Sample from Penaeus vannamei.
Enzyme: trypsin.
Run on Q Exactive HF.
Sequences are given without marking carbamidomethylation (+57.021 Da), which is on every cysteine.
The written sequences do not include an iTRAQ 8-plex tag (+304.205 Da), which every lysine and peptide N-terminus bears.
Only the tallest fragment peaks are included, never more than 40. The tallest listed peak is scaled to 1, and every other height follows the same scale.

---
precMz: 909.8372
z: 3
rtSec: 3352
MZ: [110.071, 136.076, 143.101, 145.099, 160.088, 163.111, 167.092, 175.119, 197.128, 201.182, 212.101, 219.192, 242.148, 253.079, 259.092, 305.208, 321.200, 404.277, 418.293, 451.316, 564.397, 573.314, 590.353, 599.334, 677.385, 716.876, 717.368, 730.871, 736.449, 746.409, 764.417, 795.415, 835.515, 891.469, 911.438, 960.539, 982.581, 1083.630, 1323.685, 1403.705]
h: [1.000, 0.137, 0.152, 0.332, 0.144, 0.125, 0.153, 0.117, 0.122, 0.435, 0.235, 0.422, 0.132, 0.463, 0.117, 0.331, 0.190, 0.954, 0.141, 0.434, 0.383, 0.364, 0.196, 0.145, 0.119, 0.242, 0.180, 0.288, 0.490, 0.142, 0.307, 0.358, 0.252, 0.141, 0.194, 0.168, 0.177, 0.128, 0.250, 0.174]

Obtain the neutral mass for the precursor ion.
2726.490 Da, obtained as 3 × (m/z − 1.00728).

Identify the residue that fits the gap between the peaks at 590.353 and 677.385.
Subtraction gives 87.032, which matches the residue mass of serine (S) (87.032).

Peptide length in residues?
19 amino acid residues.

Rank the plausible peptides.
VWSSPVNAEELQTFVGDLK (very high)

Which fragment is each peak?
305.208 cleaved tag; 404.277 b1; 451.316 y1; 564.397 y2; 590.353 b2; 677.385 b3; 736.449 y4; 746.409 b4-H2O; 764.417 b4; 835.515 y5; 960.539 b6; 982.581 y6; 1083.630 y7; 1403.705 b10

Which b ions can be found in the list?
b1, b2, b3, b4, b6 and b10.

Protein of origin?
Anamorsin homolog (C7M84_016203, A0A423SNJ1), residues 13 to 31.

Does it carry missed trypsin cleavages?
No missed sites.

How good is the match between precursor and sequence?
Against the calculated m/z of 909.8320, the error is +5.8 ppm.